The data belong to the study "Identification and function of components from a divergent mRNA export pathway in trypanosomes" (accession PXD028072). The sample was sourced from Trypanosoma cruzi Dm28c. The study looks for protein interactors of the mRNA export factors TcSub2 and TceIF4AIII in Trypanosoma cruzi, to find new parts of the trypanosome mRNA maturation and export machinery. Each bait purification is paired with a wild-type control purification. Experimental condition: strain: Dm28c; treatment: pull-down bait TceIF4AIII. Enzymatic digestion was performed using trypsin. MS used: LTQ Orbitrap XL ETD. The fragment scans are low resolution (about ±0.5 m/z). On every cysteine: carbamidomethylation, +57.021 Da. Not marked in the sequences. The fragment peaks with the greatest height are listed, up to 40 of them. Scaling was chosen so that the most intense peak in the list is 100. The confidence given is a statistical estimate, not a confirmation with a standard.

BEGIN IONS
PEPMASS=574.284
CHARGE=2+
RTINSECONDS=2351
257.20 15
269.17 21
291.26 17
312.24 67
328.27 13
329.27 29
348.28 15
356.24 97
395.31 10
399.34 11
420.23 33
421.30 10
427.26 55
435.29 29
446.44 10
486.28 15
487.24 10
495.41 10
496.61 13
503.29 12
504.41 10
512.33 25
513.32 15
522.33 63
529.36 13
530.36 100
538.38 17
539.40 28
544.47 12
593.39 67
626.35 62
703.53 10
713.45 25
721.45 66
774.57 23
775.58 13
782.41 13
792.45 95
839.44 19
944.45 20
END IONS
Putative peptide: (+27.99)-DLVAQASSGSGK, probability 90%
Molecular formula: C46H78N14O20
Theoretical neutral mass: 1146.5517 Da
Cleavages seen: 9 of 11
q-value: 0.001
Annotation: 291.26 y3 +SGK, 348.28 y4 +G, 435.29 y5 +S, 522.33 y6 +S, 593.39 y7 +A, 721.45 y8 +Q, 792.45 y9 +A, 446.44 y10²⁺ +V, 257.20 b2 +(+27.99)-DL, 356.24 b3 +V, 427.26 b4 +A, 626.35 b6 +QA, 713.45 b7 +S, 944.45 b10 +SGS, 538.38 b5-NH3, 782.41 b8-H2O, 839.44 b9-H2O, 328.27 a3, 399.34 a4